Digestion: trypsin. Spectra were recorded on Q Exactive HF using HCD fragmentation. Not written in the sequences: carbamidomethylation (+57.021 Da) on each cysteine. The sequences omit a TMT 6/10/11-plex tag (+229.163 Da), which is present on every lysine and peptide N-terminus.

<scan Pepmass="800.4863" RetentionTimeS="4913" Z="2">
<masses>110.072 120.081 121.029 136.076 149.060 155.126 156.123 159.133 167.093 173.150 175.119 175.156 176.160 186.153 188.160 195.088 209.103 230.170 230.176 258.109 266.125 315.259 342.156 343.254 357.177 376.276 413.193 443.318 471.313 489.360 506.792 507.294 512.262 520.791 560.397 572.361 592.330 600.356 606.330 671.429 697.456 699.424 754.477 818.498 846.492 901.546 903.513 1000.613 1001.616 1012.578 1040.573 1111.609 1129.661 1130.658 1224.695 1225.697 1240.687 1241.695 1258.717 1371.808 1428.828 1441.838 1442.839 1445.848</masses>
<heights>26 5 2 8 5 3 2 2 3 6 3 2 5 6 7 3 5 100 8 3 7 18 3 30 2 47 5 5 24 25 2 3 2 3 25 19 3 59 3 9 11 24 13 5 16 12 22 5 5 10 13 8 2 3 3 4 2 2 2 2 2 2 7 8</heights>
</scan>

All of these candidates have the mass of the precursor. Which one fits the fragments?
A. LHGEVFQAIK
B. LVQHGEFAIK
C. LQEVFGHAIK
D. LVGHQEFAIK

LQEVFGHAIK, candidate C. Ion matches (b and y): 8 for A, 8 for B, 18 for C and 8 for D.

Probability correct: 99%
Fragment assignments: {"110.072": "imm. H", "120.081": "imm. F", "167.093": "GH-CO internal", "195.088": "GH internal", "209.103": "HA internal", "230.170": "whole tag", "258.109": "QE internal", "266.125": "GHA internal", "315.259": "a1", "342.156": "FGH internal", "343.254": "b1", "357.177": "QEV internal", "376.276": "y1", "413.193": "FGHA internal", "443.318": "a2", "471.313": "b2", "489.360": "y2", "520.791": "b7 2+", "560.397": "y3", "572.361": "a3", "600.356": "b3", "671.429": "a4", "697.456": "y4", "699.424": "b4", "754.477": "y5", "818.498": "a5", "846.492": "b5", "901.546": "y6", "903.513": "b6", "1000.613": "y7", "1001.616": "y7 iso1", "1012.578": "a7", "1040.573": "b7", "1111.609": "b8", "1129.661": "y8", "1130.658": "y8 iso1", "1224.695": "b9", "1240.687": "y9-NH3", "1241.695": "y9-NH3 iso1"}